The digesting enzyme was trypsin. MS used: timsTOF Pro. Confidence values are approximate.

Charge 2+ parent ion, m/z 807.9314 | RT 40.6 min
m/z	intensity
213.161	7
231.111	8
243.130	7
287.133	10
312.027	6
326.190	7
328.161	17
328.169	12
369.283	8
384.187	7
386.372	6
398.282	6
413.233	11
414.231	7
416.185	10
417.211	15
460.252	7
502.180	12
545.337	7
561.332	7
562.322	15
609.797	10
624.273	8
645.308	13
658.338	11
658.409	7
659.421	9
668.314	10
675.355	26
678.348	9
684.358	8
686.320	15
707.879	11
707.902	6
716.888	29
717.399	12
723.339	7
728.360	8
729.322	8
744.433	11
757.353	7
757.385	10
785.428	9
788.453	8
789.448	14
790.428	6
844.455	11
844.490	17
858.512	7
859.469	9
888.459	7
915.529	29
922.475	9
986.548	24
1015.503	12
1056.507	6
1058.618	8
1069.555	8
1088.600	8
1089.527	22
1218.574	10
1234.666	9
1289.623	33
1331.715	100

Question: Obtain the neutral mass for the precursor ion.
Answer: Taking the proton mass 1.00728 off the m/z and then multiplying by 2 gives 1613.848 Da.

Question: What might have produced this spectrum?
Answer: VLIAEDDALNAAMLR
Assignment confidence: 99%

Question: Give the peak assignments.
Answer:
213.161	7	b2
231.111	8	n/a
243.130	7	n/a
287.133	10	n/a
312.027	6	n/a
326.190	7	n/a
328.161	17	n/a
328.169	12	n/a
369.283	8	n/a
384.187	7	n/a
386.372	6	n/a
398.282	6	n/a
413.233	11	n/a
414.231	7	n/a
416.185	10	n/a
417.211	15	n/a
460.252	7	n/a
502.180	12	n/a
545.337	7	n/a
561.332	7	n/a
562.322	15	n/a
609.797	10	y11++
624.273	8	n/a
645.308	13	y12++
658.338	11	y6-NH3
658.409	7	n/a
659.421	9	n/a
668.314	10	n/a
675.355	26	y6
678.348	9	n/a
684.358	8	n/a
686.320	15	n/a
707.879	11	n/a
707.902	6	n/a
716.888	29	n/a
717.399	12	n/a
723.339	7	n/a
728.360	8	n/a
729.322	8	n/a
744.433	11	n/a
757.353	7	n/a
757.385	10	n/a
785.428	9	n/a
788.453	8	y7
789.448	14	n/a
790.428	6	n/a
844.455	11	n/a
844.490	17	n/a
858.512	7	n/a
859.469	9	y8
888.459	7	n/a
915.529	29	n/a
922.475	9	b9-H2O
986.548	24	n/a
1015.503	12	n/a
1056.507	6	n/a
1058.618	8	n/a
1069.555	8	n/a
1088.600	8	n/a
1089.527	22	y10
1218.574	10	y11
1234.666	9	n/a
1289.623	33	y12
1331.715	100	n/a